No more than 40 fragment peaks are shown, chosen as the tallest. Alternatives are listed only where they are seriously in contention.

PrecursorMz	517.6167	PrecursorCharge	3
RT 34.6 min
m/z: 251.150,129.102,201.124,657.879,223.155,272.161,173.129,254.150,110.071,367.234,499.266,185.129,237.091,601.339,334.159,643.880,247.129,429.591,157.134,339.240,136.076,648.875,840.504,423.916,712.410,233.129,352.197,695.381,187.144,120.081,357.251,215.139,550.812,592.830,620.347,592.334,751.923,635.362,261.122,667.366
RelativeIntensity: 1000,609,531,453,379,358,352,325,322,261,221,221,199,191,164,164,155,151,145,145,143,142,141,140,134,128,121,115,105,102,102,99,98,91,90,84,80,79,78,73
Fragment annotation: y2 +MS 237.091 | b6 712.410 | b7 +K 840.504 | b9^2 +PY 550.812 | b10^2 +T 601.339 | b11^2 +L 657.879 | b6-17 695.381 | b10-18^2 592.334 | b10-17^2 592.830 | b11-18^2 648.875 | internal IKP 339.240 | immonium Y 136.076
Candidate sequences: {"KEGRQIKPYTLMS": "probable"}
Chemical formula: C68H115N19O20S
Mass error: -0.2 ppm
Share of listed intensity explained: 23%
Cleavages seen: 5 of 12
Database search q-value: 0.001

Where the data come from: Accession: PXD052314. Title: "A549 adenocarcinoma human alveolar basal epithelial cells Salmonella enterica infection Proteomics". Organisms in this study: Escherichia coli and Homo sapiens. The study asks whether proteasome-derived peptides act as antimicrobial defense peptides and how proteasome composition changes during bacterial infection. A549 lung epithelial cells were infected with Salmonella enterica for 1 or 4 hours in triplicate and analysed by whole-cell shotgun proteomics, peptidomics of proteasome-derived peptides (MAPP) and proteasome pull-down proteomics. Sample details: strain: A549; material: cells. Protease treatment was omitted before the peptides were measured. The fragmentation method was HCD, and the measurements were made on Orbitrap Exploris 480.